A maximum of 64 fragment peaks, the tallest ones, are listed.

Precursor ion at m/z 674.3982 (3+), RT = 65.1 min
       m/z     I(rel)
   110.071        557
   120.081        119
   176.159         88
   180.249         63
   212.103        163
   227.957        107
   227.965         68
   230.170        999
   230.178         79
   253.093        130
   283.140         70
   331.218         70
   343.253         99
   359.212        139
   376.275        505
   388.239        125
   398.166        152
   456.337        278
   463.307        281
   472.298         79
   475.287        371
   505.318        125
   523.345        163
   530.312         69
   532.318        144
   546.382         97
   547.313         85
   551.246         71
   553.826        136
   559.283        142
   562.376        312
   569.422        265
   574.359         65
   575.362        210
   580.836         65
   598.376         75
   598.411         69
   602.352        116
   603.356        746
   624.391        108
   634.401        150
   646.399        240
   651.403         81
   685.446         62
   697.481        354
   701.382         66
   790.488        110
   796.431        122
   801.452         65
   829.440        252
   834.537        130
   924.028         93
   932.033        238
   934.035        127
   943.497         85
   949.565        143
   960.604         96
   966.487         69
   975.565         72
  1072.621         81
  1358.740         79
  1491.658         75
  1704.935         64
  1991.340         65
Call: (+229.16)-LLLQHDPNADIVSK(+229.16)
Chance of being right: 99%
Formula: C85[13C]8H155N21[15N]2O26; Monoisotopic mass: 2020.1723 Da; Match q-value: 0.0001; Organism: Drosophila melanogaster; Neutral mass: 2020.173 Da
Peak identities:
  376.275 y1+
  463.307 y2+
  562.376 y3+
  790.488 y5+
  975.565 y7+
  1072.621 y8+
  343.253 b1+
  456.337 b2+
  569.422 b3+
  697.481 b4+
  834.537 b5+
  949.565 b6+
  475.287 b6++
  580.836 b8++
  283.140 internal PNA
  398.166 internal DPNA
  110.071 imm H
  230.170 tag ion

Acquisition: Sample species: Drosophila melanogaster. The proteins had been digested by trypsin. Instrument: Orbitrap Fusion; fragmentation: HCD.